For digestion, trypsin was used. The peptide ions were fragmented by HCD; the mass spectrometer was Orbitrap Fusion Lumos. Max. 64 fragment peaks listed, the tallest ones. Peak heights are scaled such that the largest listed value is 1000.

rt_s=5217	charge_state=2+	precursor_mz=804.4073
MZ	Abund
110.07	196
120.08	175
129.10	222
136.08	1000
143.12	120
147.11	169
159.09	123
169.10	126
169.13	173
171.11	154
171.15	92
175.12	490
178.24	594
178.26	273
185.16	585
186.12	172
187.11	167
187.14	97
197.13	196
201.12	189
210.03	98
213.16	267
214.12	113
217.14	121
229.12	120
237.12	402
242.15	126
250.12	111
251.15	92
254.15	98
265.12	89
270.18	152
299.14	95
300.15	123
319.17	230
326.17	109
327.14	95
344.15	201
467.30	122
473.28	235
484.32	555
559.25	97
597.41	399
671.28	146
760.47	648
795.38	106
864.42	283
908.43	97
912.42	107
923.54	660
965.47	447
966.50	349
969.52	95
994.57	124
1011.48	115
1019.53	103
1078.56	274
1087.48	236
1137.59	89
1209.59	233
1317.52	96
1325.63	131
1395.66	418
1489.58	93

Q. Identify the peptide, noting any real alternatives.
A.
* VIGEMLTFEDAGVAR	confident, 99%

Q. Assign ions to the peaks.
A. 120.08 = Imm-F, 175.12 = y(1)+, 185.16 = a(2)+, 213.16 = b(2)+, 270.18 = b(3)+, 300.15 = internal-IGE, 473.28 = y(5)+, 864.42 = y(8)+, 965.47 = y(9)+, 1078.56 = y(10)+, 1209.59 = y(11)+, 1395.66 = y(13)+

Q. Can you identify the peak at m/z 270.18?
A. That's b(3)+ at m/z 270.18, in other words the first 3 residues (VIG), charge 1+.

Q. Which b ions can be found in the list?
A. b2 and b3.